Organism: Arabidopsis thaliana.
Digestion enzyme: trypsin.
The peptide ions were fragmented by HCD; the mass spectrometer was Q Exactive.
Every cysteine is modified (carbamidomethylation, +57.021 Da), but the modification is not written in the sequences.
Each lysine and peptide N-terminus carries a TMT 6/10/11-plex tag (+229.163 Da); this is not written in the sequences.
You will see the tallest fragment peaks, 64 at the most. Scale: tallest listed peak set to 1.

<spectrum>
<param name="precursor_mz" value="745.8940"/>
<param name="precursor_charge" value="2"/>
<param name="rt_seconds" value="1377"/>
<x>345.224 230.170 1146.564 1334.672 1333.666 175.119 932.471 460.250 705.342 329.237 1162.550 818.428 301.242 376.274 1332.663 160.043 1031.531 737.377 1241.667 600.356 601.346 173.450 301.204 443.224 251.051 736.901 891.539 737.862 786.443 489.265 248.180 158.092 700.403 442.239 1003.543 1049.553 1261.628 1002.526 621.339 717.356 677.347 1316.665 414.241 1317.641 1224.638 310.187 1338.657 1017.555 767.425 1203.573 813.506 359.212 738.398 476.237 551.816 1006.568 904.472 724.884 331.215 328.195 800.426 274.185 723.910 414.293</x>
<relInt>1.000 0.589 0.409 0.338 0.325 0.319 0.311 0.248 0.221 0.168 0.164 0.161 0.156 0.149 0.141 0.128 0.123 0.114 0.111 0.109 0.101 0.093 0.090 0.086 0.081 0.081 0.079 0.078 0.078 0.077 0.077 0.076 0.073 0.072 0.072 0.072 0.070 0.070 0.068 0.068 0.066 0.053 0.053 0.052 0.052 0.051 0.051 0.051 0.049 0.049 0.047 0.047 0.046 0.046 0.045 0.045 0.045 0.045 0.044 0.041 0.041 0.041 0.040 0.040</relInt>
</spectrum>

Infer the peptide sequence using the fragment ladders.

A neutral mass of 1489.773 Da follows from the precursor at m/z 745.8940 with charge 2+.

y ladder, read from the C-terminal end, beginning with water plus a proton (19.018):
y1 175.119: +156.101 = R
y3 345.224: +170.105 = tentatively A + V, or G + L/I, order unknown
y4 460.250: +115.026 = D
y? 786.443: +326.193 = a gap of unknown composition
y? 1002.526: +216.083 = tentatively D + T, or E + S, order unknown
y? 1162.550: +160.024 = C(+57.02)
Gap between the last y ion and the whole peptide (MH+): 328.23 = V with the terminal +229.16

b ladder, read from the N-terminal end, beginning with a proton (1.007):
b1 329.237: +328.230 = V with the terminal +229.16
b2 489.265: +160.028 = C(+57.02)
b4 705.342: +216.077 = tentatively D + T, or E + S, order unknown
b5 818.428: +113.086 = L/I
b6 932.471: +114.043 = N
b7 1031.531: +99.060 = V
b8 1146.564: +115.033 = D
b9 1203.573: +57.009 = G
b10 1316.665: +113.092 = L/I
Between the last b ion and the whole peptide (MH+ - H2O): 156.11 = R

Reading, N- to C-terminus: VC<216.077>LNVDGLR (unresolved stretches are given as masses). Any L could be I.

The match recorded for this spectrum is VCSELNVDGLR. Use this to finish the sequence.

Gap 216.077 -> SE (216.075)
The peptide's calculated mass is 1489.776 Da.

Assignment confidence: 99%
Fragment matches: y1-NH3 = 158.092 | y1 = 175.119 | intact tag = 230.170 | a1 = 301.242 | y3-NH3 = 328.195 | b1 = 329.237 | y3 = 345.224 | y4-H2O = 442.239 | y4-NH3 = 443.224 | y4 = 460.250 | b2 = 489.265 | a4 = 677.347 | b4 = 705.342 | prec-NH3 2+ = 737.377 | y7 = 786.443 | b5-H2O = 800.426 | b5 = 818.428 | a6 = 904.472 | b6 = 932.471 | y9 = 1002.526 | a7 = 1003.543 | b7 = 1031.531 | b8 = 1146.564 | y10 = 1162.550 | b9 = 1203.573 | b10 = 1316.665